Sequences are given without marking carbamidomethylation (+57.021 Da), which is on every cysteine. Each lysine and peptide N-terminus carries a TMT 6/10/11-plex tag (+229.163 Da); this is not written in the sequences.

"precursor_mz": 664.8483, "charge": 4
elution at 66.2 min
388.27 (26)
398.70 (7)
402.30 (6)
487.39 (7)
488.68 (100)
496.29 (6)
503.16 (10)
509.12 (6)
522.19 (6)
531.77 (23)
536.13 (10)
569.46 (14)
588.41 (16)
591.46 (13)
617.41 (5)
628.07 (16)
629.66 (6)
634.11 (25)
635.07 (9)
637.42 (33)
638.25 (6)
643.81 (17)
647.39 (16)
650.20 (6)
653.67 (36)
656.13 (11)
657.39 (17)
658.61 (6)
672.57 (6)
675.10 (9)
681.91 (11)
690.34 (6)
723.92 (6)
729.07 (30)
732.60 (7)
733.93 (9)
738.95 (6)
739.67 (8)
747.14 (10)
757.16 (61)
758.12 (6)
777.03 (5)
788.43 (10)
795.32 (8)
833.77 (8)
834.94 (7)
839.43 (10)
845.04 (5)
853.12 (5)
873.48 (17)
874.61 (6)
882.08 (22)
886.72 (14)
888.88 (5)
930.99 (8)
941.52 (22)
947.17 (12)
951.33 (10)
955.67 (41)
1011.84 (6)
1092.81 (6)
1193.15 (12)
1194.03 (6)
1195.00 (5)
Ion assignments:
388.27	y3 +NVR
503.16	y4 +D
634.11	y5 +M
747.14	y6 +I
951.33	y8 +GF
930.99	y16++
398.70	b5++
488.68	b11+++
531.77	b12+++ +E
569.46	b13+++ +I
882.08	b14++ +G
955.67	b15++ +F
637.42	b15+++
1011.84	b16++ +I
757.16	b18+++ +MD
650.20	b4-NH3
588.41	b14+++ or y10-H2O++
675.10	b10++ or b16+++
635.07	y5 M+1
Peptide call: RSPPELGERPDEIGFIMDNVR (high, 99%)
Modifications: only the fixed ones; Molecular formula: C112[13C]4H187N32[15N]O36S; Monoisotopic mass: 2655.3642 Da; Precursor mass error: -0.0 ppm; Share of listed intensity explained: 49%; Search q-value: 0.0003; Protein: Plexin-A1 (Plxna1, P70206); Organism: Mus musculus; Measured neutral mass: 2655.364 Da; Order taken from the database: R1-E5, L6-D11, N19-R21

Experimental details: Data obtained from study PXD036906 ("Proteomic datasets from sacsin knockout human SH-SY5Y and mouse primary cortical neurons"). The biological material was derived from Mus musculus. The proteins were cleaved with trypsin. Fragmentation method: CID. Fragments were measured at unit resolution, so match them within 0.5 m/z.